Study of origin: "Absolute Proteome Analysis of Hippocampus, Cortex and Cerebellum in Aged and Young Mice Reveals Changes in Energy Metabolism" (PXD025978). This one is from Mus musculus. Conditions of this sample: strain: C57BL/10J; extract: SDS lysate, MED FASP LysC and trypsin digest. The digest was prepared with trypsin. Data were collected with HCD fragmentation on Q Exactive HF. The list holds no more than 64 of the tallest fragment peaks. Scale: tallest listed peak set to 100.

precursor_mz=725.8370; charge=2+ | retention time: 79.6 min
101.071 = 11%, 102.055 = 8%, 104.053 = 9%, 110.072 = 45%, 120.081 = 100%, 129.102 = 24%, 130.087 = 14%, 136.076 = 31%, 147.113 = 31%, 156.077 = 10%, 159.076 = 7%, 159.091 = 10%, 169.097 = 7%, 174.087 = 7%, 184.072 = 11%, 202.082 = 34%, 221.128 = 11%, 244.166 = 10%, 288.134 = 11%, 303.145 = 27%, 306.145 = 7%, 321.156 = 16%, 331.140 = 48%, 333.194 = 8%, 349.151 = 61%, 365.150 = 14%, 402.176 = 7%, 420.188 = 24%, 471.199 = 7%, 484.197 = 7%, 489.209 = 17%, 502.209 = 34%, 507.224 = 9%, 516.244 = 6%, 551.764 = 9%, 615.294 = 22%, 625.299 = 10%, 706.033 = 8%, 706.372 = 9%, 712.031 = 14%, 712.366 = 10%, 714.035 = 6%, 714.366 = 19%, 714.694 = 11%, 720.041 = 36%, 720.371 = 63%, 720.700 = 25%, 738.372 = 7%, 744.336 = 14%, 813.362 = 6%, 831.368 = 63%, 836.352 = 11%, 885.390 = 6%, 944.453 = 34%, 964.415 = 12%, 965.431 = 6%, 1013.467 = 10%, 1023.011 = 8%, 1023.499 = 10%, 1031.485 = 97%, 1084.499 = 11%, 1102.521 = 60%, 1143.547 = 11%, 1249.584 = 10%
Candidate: (+43.01)-GTFASLSELHCDK
Assignment confidence: high, 85%
Mods: carbamylation on the N-terminus | Calculated mass: 1449.6558 Da | Precursor mass error: +2.5 ppm | Share of listed intensity explained: 67% | Precursor neutral mass: 1449.659 Da | Residues the ladder does not order: G1-T2, C11-D12
Explained peaks: 120.081: Imm-F, 1031.485: y9, 831.368: y7, 349.151: b3, 1102.521: y10, 331.140: b3-H2O, 110.072: Imm-H, 202.082: b2, 944.453: y8, 502.209: y4, 147.113: y1, 129.102: y1-H2O, 420.188: b4, 615.294: y5, 489.209: b5-H2O, 321.156: a3, 744.336: y6, 130.087: y1-NH3, 365.150: y3, 184.072: b2-H2O, 288.134: internal FAS-H2O, 1013.467: y9-H2O, 1249.584: y11, 625.299: y11++, 551.764: y10++, 507.224: b5, 102.055: Imm-E, 484.197: y4-H2O, 402.176: b4-H2O, 174.087: a2, 159.076: internal AS, 306.145: internal FAS, 813.362: y7-H2O, 516.244: y9++